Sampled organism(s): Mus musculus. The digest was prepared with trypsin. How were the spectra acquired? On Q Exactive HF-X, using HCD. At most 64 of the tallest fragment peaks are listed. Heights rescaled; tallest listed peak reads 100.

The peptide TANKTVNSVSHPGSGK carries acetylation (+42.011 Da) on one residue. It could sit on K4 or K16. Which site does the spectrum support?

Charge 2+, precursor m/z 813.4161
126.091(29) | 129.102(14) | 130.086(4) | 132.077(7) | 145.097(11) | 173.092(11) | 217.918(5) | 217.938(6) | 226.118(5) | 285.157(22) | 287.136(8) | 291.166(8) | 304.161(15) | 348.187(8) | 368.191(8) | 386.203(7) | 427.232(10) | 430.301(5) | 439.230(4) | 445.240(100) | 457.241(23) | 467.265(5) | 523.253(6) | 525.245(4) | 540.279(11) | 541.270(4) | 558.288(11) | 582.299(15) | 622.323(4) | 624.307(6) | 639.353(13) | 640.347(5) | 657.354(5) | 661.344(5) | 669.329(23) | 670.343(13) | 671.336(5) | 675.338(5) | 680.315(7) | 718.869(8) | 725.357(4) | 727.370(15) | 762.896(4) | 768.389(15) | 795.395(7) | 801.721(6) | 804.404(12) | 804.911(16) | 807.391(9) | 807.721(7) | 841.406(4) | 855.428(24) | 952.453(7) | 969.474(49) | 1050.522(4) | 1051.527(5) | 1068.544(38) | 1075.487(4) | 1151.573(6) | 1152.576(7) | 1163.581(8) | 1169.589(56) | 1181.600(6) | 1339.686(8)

Site = K4; peptide = TANK(ac)TVNSVSHPGSGK. Agreement with y5 at 445.240, y10 at 969.474 and y12 at 1169.589 is found for K4 but not for K16.

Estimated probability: 0.90
Labelled peaks:
126.09,immonium K(ac)-NH3
129.10,y1-H2O
130.09,y1-NH3
145.10,a2
173.09,b2
285.16,int. NK(ac)
287.14,b3
291.17,y3
348.19,y4
368.19,int. NK(ac)T-H2O
386.20,int. NK(ac)T
427.23,y5-H2O
439.23,b4-H2O
445.24,y5
457.24,b4
540.28,b5-H2O
558.29,b5
582.30,y6
639.35,b6-H2O
657.35,b6
661.34,y13-H2O(2+)
669.33,y7
670.34,y13(2+)
718.87,y14-NH3(2+)
727.37,y14(2+)
762.90,y15(2+)
768.39,y8
804.40,precursor-H2O(2+)
804.91,precursor-NH3(2+)
841.41,b8-NH3
855.43,y9
952.45,y10-NH3
969.47,y10
1050.52,y11-H2O
1051.53,y11-NH3
1068.54,y11
1151.57,y12-H2O
1152.58,y12-NH3
1163.58,b11-H2O
1169.59,y12
1181.60,b11
1339.69,y13